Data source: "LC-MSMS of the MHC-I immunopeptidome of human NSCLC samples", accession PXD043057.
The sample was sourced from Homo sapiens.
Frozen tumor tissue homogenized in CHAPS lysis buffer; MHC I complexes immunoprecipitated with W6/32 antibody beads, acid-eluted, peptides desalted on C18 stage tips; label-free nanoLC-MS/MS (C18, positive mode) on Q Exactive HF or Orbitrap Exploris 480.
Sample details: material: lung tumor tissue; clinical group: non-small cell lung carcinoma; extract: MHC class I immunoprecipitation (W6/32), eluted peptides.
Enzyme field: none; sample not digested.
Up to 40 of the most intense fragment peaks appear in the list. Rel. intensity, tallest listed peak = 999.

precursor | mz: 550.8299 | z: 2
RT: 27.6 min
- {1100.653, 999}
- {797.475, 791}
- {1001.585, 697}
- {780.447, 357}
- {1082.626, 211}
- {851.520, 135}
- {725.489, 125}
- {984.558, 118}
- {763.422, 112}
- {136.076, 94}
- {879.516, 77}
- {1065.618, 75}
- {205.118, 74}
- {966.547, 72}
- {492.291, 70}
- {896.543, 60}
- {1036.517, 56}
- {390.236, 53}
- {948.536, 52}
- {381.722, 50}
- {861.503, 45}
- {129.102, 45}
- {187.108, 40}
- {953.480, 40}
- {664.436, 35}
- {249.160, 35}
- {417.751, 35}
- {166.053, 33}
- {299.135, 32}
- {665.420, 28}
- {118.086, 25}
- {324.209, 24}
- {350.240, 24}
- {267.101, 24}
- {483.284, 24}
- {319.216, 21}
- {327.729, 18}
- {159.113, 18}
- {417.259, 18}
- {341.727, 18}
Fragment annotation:
m/z 118.086: y1
m/z 205.118: y2
m/z 341.727: b5²⁺
m/z 797.475: b6
m/z 896.543: b7
m/z 492.291: b8²⁺
m/z 187.108: y2-H2O
m/z 664.436: b5-H2O
m/z 665.420: b5-NH3
m/z 780.447: b6-NH3
m/z 390.236: b6-H2O²⁺
m/z 879.516: b7-NH3
m/z 966.547: b8-NH3
m/z 483.284: b8-H2O²⁺
m/z 1100.653: precursor
Top hit: QRRKLDVSV
ID confidence: 99%
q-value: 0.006
Protein match: Extended synaptotagmin-1 (ESYT1, Q9BSJ8)
Location: 1051-1059
Order taken from the database: Q1-L5